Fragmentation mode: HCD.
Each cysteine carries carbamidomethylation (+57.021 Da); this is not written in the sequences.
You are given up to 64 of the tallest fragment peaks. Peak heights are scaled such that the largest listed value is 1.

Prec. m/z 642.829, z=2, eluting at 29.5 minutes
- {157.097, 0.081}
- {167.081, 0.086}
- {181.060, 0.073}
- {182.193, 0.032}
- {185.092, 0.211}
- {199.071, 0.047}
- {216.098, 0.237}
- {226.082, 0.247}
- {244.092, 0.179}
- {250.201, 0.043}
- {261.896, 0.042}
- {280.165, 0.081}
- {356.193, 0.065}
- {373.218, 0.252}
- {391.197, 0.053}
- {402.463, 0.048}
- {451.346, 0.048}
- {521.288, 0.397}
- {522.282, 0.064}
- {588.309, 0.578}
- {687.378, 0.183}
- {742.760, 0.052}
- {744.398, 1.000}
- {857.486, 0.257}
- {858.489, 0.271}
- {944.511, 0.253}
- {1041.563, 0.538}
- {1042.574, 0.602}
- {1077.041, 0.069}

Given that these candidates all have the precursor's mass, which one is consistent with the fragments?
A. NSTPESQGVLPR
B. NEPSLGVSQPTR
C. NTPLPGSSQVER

Option B. Matches (b and y ions) = 0 for A, 9 for B and 1 for C.

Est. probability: 0.99
Ion assignments:
y3	373.218
y5	588.309
y6	687.378
y7	744.398
y8	857.486
y9	944.511
y10	1041.563
y10++	521.288
b2	244.092
y3-NH3	356.193
b2-H2O	226.082
a2	216.098
internal GV	157.097
internal PS-H2O	167.081
internal PS	185.092
y8 isotope	858.489
y10 isotope	1042.574